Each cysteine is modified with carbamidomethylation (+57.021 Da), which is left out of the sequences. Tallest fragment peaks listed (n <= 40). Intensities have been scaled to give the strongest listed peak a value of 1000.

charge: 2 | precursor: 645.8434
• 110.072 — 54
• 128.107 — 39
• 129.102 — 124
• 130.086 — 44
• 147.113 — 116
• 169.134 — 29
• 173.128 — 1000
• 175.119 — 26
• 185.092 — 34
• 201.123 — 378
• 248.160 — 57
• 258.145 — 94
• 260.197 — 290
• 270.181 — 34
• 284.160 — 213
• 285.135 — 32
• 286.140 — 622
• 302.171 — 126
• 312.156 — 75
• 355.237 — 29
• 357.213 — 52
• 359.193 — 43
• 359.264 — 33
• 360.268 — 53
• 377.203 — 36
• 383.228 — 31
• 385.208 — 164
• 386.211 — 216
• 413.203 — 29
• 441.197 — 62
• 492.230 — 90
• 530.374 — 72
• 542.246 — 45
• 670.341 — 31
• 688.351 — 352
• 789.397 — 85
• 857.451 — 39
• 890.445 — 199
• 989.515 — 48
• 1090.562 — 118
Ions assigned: 173.128 [a2], 201.123 [b2], 688.351 [y6], 284.160 [b3-H2O], 890.445 [y8], 302.171 [b3], 129.102 [y1-H2O], 1090.562 [y10], 147.113 [y1], 492.230 [y4], 789.397 [y7], 312.156 [int. PVD], 441.197 [int. PVDE], 248.160 [y2], 989.515 [y9], 542.246 [int. PVDET], 130.086 [y1-NH3], 359.193 [y3-H2O], 377.203 [y3], 670.341 [y6-H2O], 383.228 [b4-H2O], 413.203 [int. TPVD]
Leading candidate: TVTVTTPVDETK, secure
Theoretical neutral mass: 1289.6715 Da; Error: +0.6 ppm; Backbone bonds with an ion: 9 of 11; Taxon: Spodoptera frugiperda; Neutral mass: 1289.672 Da

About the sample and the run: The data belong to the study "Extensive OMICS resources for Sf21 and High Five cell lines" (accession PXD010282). Organisms in this study: Spodoptera frugiperda and Trichoplusia ni. The sample: strain: Sf21; material: cells; extract: tryptic peptides, high pH reversed-phase prefractionated; method: MaxQuant Andromeda peak list, HCD FTMS. Protein cleavage by trypsin. The software merged each recognised isotope cluster into one peak at charge 1.